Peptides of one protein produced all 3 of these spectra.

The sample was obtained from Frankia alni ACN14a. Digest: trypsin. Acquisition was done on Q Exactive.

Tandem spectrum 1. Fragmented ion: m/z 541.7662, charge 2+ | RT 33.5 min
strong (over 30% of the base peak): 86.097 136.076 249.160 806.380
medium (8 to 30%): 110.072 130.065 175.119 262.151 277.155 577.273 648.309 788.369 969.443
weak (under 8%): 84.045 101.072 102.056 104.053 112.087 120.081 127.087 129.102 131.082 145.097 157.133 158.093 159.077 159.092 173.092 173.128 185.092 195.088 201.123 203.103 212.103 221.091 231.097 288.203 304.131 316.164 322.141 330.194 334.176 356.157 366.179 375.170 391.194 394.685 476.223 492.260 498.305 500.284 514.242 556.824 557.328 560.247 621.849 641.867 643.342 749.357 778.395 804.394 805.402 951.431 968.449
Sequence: IYGTAWESR (prob. 0.99)
Peak annotations: E-H2O immonium at 84.045, L/I immonium at 86.097, E immonium at 102.056, R-NH3 immonium at 112.087, int(GT-CO) at 131.082, Y immonium at 136.076, int(TA-CO) at 145.097, y1-NH3 at 158.093, int(GT) at 159.077, W immonium at 159.092, int(TA) at 173.092, y1 at 175.119, int(YG) at 221.091, a2 at 249.160, y2 at 262.151, b2 at 277.155, int(YGT-H2O) at 304.131, b3-H2O at 316.164, int(YGT) at 322.141, b3 at 334.176, y6-H2O^2 at 366.179, y3 at 391.194, y7-H2O^2 at 394.685, y8-H2O^2 at 476.223, y4-NH3 at 560.247, y4 at 577.273, y5 at 648.309, y6 at 749.357, y7-H2O at 788.369, y7 at 806.380, y8-H2O at 951.431, y8 at 969.443

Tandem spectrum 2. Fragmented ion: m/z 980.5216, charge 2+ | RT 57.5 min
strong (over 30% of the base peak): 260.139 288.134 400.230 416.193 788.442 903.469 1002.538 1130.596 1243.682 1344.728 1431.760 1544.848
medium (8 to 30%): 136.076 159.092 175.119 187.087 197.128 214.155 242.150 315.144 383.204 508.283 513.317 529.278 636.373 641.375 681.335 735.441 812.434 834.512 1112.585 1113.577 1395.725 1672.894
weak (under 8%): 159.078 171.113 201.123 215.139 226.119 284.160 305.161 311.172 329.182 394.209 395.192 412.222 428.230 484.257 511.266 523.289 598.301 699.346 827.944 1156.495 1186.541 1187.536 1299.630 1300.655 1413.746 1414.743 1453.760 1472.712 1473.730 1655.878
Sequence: TWQLSTIQVDFQLPQR (prob. 0.99)
Peak annotations: W immonium at 159.092, y1 at 175.119, int(TI-H2O) at 197.128, int(LS) at 201.123, int(QL-CO) at 214.155, int(TI) at 215.139, int(PQ) at 226.119, int(QL) at 242.150, a2 at 260.139, b2 at 288.134, int(QLS-H2O) at 311.172, int(WQ) at 315.144, int(QLS) at 329.182, y3-NH3 at 383.204, y3 at 400.230, b3 at 416.193, int(WQL) at 428.230, b4-H2O at 511.266, y4 at 513.317, b4 at 529.278, b5-H2O at 598.301, y5 at 641.375, b6-H2O at 699.346, y6 at 788.442, b7-H2O at 812.434, y14-H2O^2 at 827.944, y7 at 903.469, y8 at 1002.538, y9-H2O at 1112.585, y9-NH3 at 1113.577, y9 at 1130.596, y10 at 1243.682, y11 at 1344.728, y12-H2O at 1413.746, y12-NH3 at 1414.743, y12 at 1431.760, y13 at 1544.848, y14-NH3 at 1655.878, y14 at 1672.894

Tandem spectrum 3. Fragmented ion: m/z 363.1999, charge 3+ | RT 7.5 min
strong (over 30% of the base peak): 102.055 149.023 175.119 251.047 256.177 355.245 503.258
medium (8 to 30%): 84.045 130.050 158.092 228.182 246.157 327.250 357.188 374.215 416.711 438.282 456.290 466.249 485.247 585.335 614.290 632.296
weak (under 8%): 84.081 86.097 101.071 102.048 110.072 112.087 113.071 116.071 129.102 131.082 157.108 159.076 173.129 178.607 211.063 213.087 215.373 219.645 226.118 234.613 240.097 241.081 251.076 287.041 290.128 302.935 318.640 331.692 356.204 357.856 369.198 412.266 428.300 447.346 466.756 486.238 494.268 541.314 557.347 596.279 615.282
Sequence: RVVTEEQAR (prob. 0.99)
Peak annotations: E-H2O immonium at 84.045, Q immonium at 101.071, E immonium at 102.055, R-NH3 immonium at 112.087, y1-H2O at 157.108, y1-NH3 at 158.092, y1 at 175.119, b4-H2O^2 at 219.645, a2 at 228.182, y2 at 246.157, b2 at 256.177, a3 at 327.250, b3 at 355.245, y3-H2O at 356.204, y3-NH3 at 357.188, y3 at 374.215, y7^2 at 416.711, a4 at 428.300, b4-H2O at 438.282, b4 at 456.290, y8^2 at 466.249, y4-H2O at 485.247, y4 at 503.258, b5 at 585.335, y5-H2O at 614.290, y5-NH3 at 615.282, y5 at 632.296

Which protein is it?
Threonine--tRNA ligase (thrS, Q0RFD7).

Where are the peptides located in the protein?
RVVTEEQAR (165-173), IYGTAWESR (268-276), TWQLSTIQVDFQLPQR (531-546).

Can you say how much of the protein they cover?
Out of 692 residues, 34; that is 5%.